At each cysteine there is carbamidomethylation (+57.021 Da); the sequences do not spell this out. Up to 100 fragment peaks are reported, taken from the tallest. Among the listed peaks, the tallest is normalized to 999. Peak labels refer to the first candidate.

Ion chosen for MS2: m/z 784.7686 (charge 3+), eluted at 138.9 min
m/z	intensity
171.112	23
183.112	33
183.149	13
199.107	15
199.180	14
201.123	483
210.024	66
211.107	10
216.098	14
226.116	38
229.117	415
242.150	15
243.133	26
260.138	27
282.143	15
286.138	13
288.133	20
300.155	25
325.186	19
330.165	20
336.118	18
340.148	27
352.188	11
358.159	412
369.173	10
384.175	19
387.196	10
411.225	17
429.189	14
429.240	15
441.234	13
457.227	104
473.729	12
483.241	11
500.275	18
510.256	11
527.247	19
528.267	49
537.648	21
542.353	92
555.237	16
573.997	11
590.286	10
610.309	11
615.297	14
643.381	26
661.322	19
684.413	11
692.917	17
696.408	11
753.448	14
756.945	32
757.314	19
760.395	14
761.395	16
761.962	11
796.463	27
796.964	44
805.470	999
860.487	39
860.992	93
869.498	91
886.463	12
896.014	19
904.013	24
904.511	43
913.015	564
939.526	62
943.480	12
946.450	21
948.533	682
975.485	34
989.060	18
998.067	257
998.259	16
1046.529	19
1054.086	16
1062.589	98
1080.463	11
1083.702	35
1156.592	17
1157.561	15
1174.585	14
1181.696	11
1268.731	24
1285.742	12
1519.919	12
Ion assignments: 1083.702 (y10), 542.353 (y10^2), 643.381 (y12^2), 692.917 (y13^2), 756.945 (y14^2), 805.470 (y15^2), 869.498 (y16^2), 913.015 (y17^2), 948.533 (y18^2), 998.067 (y19^2), 1062.589 (y20^2), 229.117 (b2), 358.159 (b3), 457.227 (b4), 528.267 (b5), 615.297 (b6), 684.413 (y6-17), 1181.696 (y11-17), 1268.731 (y12-17), 796.463 (y15-18^2), 796.964 (y15-17^2), 860.487 (y16-18^2), 860.992 (y16-17^2), 904.013 (y17-18^2), 939.526 (y18-18^2), 989.060 (y19-18^2), 211.107 (b2-18), 340.148 (b3-18), 510.256 (b5-18), 201.123 (a2), 330.165 (a3), 171.112 (internal VA), 216.098 (internal SQ), 226.116 (internal QP), 242.150 (internal AVA), 243.133 (internal LE), 282.143 (internal EVA-18), 300.155 (internal EVA), 325.186 (internal PQV), 527.247 (internal PQVSD), 904.511 (y17-18^2 M+1)
Possible identities:
1. DLEVASQPQVSDVLAVARRVLS | 0.90
Modified residues: none
Calculated monoisotopic mass: 2351.2809 Da
Precursor error: +1.3 ppm
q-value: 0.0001
Protein match: Pyruvate dehydrogenase E1 component subunit beta (C3747_20g79, A0A2V2XA32)
Position in protein: 326-347
Precursor neutral mass: 2351.284 Da

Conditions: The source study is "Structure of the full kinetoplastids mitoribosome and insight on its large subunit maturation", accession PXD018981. Species in the dataset: Leishmania tarentolae and Trypanosoma cruzi cruzi. The protease used was trypsin. Measurements were performed with Q Exactive as the instrument.